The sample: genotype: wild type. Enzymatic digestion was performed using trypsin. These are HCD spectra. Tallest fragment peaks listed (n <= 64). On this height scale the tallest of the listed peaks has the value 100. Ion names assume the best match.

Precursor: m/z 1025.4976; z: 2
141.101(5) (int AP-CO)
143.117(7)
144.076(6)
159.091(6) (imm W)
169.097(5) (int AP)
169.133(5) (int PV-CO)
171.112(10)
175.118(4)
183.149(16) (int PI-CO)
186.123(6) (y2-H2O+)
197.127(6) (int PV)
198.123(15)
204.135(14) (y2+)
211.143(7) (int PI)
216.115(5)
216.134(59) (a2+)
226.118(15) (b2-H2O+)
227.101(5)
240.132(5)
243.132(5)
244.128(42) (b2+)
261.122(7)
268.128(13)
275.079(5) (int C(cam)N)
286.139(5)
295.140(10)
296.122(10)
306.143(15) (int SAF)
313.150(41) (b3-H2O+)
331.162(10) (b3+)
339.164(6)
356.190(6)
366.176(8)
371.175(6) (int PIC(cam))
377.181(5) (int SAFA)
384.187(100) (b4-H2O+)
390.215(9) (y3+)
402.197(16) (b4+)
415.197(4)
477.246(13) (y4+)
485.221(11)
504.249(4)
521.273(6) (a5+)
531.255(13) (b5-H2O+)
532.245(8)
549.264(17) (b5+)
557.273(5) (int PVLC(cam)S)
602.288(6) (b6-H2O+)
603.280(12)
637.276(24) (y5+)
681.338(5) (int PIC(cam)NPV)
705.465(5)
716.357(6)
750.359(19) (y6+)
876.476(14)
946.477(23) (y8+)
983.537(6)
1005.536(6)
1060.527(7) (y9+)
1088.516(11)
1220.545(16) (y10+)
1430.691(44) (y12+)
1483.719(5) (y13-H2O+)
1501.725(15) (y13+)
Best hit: (cam)-SVSAFAPIC(cam)NPVLC(cam)SWGK
Match confidence: leaning